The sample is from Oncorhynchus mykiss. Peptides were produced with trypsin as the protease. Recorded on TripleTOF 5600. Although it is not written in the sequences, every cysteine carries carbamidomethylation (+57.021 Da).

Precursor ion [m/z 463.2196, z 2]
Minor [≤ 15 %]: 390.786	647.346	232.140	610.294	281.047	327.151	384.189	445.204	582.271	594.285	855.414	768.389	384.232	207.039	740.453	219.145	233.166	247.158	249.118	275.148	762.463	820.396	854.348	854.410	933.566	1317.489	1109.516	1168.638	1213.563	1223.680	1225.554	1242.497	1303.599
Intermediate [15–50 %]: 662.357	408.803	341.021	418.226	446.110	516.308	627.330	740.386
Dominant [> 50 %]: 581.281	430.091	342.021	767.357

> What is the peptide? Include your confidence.
ASWYWGR - 0.99

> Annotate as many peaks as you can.
y2 = 232.140, b3-H2O = 327.151, y5²⁺ = 384.189, y3 = 418.226, y4 = 581.281, y5 = 767.357, y6 = 854.410

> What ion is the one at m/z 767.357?
For m/z 767.357, the assignment is y5: the last 5 residues (WYWGR), charge 1+.

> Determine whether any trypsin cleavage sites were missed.
There are none.

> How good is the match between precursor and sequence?
Theoretical m/z = 463.2194, thus error = +0.4 ppm.

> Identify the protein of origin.
Adapter molecule crk (LOC110537676, A0A8C7VJU2), residues 11 to 17 (shared; other genes: 4).